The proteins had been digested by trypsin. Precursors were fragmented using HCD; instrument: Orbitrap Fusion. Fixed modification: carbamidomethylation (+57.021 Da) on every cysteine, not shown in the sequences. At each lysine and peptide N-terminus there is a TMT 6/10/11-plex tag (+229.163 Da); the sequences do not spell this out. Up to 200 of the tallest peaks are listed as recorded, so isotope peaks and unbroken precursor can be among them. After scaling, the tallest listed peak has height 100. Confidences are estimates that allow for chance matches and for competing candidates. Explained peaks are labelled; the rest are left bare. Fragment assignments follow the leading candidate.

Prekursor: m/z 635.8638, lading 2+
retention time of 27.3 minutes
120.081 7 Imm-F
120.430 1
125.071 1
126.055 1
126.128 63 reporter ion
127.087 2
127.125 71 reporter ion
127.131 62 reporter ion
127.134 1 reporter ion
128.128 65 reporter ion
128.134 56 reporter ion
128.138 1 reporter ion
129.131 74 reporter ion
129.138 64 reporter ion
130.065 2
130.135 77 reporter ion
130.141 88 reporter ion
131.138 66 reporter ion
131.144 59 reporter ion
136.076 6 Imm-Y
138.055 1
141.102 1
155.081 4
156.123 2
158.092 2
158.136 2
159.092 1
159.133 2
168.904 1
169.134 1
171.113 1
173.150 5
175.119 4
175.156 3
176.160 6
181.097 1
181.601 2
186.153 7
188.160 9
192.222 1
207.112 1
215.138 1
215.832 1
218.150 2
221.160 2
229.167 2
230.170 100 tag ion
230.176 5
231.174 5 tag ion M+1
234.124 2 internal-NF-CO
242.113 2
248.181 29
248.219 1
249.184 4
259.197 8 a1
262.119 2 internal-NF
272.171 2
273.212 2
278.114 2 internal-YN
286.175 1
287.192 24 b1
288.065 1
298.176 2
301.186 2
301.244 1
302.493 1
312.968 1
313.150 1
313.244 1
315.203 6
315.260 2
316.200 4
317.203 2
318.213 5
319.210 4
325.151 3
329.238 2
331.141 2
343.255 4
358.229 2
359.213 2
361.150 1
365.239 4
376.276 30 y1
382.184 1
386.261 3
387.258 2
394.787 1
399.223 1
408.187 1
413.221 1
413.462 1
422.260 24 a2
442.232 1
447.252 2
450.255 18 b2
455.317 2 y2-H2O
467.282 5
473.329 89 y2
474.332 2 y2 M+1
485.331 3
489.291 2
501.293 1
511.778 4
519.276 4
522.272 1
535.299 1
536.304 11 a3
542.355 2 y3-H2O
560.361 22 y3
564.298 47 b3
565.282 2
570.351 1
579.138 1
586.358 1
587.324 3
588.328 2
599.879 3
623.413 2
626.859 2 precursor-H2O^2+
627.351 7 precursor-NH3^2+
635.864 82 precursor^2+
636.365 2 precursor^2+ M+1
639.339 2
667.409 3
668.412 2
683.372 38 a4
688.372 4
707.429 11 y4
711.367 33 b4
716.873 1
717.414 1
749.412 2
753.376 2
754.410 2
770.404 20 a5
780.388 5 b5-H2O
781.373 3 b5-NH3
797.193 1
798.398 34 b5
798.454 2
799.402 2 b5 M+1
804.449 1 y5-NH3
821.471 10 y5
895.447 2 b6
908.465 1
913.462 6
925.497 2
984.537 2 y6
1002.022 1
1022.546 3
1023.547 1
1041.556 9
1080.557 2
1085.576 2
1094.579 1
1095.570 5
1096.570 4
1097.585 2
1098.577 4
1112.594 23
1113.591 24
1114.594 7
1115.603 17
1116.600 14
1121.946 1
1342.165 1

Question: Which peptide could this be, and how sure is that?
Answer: GYNFSPK
Match confidence: very high